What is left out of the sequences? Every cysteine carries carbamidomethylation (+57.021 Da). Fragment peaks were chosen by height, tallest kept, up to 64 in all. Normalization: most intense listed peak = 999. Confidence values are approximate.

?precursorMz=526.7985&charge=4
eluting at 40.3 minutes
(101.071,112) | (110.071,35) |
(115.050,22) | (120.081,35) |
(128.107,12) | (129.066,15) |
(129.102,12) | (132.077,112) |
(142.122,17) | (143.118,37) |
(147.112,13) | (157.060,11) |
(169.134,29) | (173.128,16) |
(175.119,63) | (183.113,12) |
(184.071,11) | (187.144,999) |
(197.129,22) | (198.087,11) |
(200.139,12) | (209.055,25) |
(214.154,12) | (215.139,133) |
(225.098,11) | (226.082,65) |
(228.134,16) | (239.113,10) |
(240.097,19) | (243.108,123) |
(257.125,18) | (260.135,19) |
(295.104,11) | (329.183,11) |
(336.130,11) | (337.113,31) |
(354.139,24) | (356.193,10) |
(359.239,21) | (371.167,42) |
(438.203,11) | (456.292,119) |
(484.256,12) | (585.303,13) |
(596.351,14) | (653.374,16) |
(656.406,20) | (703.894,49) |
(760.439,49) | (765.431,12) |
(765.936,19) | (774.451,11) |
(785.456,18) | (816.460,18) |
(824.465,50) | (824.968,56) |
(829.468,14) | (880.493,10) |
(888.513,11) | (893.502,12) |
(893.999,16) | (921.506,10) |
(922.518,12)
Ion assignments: 101.071 is imm Q, 110.071 is imm H, 175.119 is y1, 187.144 is a2, 197.129 is b2-H2O, 200.139 is LN-CO internal, 215.139 is b2, 228.134 is LN internal, 243.108 is NQ internal, 257.125 is QQ internal, 329.183 is b3, 356.193 is LNQ internal, 359.239 is y3, 371.167 is NQQ internal, 456.292 is y4, 585.303 is b5, 596.351 is y10 2+, 653.374 is y11 2+, 656.406 is y6, 703.894 is y12 2+, 760.439 is y13 2+, 785.456 is y7, 824.465 is y14 2+, 824.968 is y14 2+ isotope, 888.513 is y15 2+
Suggested sequence: TLNQQLTNHIRESLPALR
ID confidence: very strong, 99%
Precursor error: +4.8 ppm; Bond coverage: 12 of 17; Protein: Dynamin-2 (DNM2, P50570); Protein positions: 280-297; Taxon: Homo sapiens; Order not shown by the fragments: T1-L2, H9-R11, S13-L14, A16-L17

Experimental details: Biological source: Homo sapiens. Enzymatic digestion was performed using trypsin. How were the ions fragmented? By HCD.